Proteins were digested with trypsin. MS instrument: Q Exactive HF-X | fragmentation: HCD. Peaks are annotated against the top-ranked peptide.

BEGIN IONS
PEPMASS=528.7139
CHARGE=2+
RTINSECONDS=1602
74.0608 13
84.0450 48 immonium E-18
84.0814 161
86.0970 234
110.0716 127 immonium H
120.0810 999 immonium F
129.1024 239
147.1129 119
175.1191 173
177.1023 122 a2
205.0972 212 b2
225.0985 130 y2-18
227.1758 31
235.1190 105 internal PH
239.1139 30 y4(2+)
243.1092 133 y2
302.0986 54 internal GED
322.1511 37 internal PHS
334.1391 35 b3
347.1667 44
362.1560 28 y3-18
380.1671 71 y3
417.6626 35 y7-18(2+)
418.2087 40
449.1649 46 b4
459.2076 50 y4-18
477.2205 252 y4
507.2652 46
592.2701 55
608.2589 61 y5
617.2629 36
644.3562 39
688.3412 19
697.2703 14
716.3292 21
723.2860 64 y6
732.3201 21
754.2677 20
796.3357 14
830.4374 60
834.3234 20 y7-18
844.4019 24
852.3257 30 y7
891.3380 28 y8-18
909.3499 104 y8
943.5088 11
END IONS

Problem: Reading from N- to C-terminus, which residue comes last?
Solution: Histidine, written H.

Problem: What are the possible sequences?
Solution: FGEDMPHSH (confident, 99%)

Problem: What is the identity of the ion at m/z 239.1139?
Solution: The ion y4(2+) accounts for m/z 239.1139: the last 4 residues (PHSH), charge 2+.

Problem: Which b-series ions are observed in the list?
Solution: b2, b3 and b4.

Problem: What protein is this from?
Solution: Protein deacetylase HDAC6 (Hdac6, Q9Z2V5), residues 1141 to 1149.

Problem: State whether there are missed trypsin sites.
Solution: No.